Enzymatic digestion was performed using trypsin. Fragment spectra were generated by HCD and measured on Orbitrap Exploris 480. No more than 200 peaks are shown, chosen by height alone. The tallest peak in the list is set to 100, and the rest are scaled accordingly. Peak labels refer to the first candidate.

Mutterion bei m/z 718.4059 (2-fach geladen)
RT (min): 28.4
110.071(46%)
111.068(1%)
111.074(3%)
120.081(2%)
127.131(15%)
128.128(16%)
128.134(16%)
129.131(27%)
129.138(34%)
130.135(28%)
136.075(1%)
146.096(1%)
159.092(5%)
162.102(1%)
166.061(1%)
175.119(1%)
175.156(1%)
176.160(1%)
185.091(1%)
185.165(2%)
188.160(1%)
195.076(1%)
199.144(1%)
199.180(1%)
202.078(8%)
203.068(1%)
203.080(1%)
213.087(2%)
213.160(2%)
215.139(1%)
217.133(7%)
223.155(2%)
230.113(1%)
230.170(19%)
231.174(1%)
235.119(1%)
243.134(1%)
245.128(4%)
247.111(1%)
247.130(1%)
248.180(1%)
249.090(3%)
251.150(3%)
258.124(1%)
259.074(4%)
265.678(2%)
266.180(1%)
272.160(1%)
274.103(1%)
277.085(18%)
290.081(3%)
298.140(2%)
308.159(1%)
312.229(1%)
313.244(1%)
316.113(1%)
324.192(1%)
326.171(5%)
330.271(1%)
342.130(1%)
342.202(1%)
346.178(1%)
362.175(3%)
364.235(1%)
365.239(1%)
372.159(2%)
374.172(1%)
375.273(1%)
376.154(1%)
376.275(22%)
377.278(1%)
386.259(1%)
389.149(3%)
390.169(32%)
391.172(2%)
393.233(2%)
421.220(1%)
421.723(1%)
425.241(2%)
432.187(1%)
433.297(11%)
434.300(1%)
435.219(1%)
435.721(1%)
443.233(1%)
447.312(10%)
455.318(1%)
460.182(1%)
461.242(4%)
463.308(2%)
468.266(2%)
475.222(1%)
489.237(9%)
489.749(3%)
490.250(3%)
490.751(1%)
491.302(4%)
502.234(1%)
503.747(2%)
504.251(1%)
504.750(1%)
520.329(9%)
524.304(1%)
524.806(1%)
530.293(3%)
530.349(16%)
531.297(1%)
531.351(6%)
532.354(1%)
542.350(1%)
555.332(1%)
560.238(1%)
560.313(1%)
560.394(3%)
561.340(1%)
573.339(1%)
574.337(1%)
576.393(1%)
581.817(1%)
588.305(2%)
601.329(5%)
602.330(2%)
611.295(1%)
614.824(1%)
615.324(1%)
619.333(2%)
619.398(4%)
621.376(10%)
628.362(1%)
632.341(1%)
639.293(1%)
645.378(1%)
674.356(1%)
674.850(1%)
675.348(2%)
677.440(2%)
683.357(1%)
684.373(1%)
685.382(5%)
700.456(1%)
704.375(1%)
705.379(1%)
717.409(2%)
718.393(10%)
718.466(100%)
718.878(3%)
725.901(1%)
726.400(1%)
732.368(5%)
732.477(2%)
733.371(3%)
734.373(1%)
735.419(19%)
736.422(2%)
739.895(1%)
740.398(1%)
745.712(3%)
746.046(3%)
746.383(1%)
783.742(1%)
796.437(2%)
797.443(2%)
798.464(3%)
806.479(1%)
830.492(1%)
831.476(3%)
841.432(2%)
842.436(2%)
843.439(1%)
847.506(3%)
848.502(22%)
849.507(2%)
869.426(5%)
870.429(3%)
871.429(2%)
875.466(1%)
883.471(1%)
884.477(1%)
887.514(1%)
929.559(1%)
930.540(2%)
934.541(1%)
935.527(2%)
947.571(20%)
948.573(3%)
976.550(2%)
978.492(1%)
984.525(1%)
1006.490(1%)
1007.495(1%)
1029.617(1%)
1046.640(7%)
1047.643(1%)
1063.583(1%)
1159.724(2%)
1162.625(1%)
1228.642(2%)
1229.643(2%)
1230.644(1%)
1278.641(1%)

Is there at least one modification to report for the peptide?
Yes, this peptide carries oxidation on M1 and a TMT 6/10/11-plex tag on K11.

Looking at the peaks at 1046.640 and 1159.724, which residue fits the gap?
The step is 113.084; leucine or isoleucine (L/I) has residue mass 113.084 and matches it.

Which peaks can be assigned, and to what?
127.131,reporter ion
128.128,reporter ion
128.134,reporter ion
129.131,reporter ion
129.138,reporter ion
130.135,reporter ion
185.165,LV-28 internal
199.144,VV internal
213.087,b2-64
213.160,LV internal
215.139,EL-28 internal
230.170,cleaved tag
231.174,cleaved tag iso1
243.134,EL internal
249.090,a2
259.074,b2-18
277.085,b2
312.229,LVV internal
324.192,ELV-18 internal
326.171,b3-64
342.202,ELV internal
362.175,a3
372.159,b3-18
376.275,y1
377.278,y1 iso1
390.169,b3
391.172,b3 iso1
425.241,b4-64
433.297,y2
434.300,y2 iso1
461.242,a4
489.237,b4
520.329,y3
524.304,b5-64
560.313,a5
588.305,b5
621.376,y4
735.419,y5
736.422,y5 iso1
830.492,y6-18
831.476,y6-17
848.502,y6
849.507,y6 iso1
929.559,y7-18
930.540,y7-17
947.571,y7
948.573,y7 iso1
1029.617,y8-17
1046.640,y8
1047.643,y8 iso1
1159.724,y9

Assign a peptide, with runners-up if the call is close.
* M(ox)ELVVLNTSGK(tmt) [0.99]

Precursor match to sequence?
m/z calculated: 718.4050. Resulting error: +1.2 ppm.

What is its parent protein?
Large ribosomal subunit protein uL4 (rplD, A0A1Z3W7D2, Chryseobacterium indologenes), residues 1 to 11 (not unique: other genes encoding it, 1).